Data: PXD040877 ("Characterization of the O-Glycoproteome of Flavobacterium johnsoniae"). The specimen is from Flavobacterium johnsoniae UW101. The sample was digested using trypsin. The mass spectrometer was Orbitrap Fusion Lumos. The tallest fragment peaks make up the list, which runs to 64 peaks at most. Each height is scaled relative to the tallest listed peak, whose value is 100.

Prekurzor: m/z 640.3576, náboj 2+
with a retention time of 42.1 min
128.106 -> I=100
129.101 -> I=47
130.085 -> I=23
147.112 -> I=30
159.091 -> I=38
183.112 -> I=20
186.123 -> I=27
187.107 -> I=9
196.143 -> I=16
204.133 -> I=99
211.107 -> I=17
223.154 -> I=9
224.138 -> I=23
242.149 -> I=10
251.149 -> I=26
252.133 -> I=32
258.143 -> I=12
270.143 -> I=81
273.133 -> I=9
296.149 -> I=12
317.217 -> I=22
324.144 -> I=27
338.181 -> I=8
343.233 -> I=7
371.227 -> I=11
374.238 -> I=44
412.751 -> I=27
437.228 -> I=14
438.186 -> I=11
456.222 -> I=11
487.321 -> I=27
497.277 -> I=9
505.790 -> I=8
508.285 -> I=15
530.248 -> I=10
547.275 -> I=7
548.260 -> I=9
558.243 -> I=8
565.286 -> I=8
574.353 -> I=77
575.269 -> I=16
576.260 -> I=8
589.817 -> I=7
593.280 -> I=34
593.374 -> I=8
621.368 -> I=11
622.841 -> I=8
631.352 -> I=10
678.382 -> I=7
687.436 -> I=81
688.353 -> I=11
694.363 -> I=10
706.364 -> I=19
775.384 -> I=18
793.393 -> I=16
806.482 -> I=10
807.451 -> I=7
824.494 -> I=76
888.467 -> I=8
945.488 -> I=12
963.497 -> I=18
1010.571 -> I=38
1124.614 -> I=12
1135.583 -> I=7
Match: [Acetyl]-LNWHLSLGLGK
Conf.: 85%
Modified residues: acetylation on the N-terminus; Precursor mass error: -6.1 ppm; Intensity explained: 85%; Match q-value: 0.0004; Protein: Glycine--tRNA ligase (glyQS, A5FLU2); Order taken from the database: none
Fragment assignments: 128.106 a1, 204.133 y2, 270.143 b2, 687.436 y7, 574.353 y6, 824.494 y8, 129.101 y1-H2O, 374.238 y4, 159.091 Imm-W, 1010.571 y9, 593.280 b4, 252.133 b2-H2O, 147.112 y1, 324.144 WH internal, 186.123 y2-H2O, 412.751 y8 2+, 487.321 y5, 251.149 HL internal, 130.085 y1-NH3, 317.217 y3, 706.364 b5, 963.497 b8, 775.384 b6-H2O, 575.269 b4-H2O, 793.393 b6, 437.228 WHL internal, 258.143 SLG internal, 945.488 b8-H2O, 1124.614 y10, 296.149 WH-CO internal, 371.227 LSLG internal, 456.222 b3, 688.353 b5-H2O, 438.186 NWH internal, 806.482 y8-H2O, 242.149 a2, 631.352 precursor-H2O 2+, 497.277 y9-NH3 2+, 187.107 y2-NH3, 223.154 HL-CO internal, 565.286 a4, 505.790 y9 2+, 888.467 b7-H2O, 338.181 HLS internal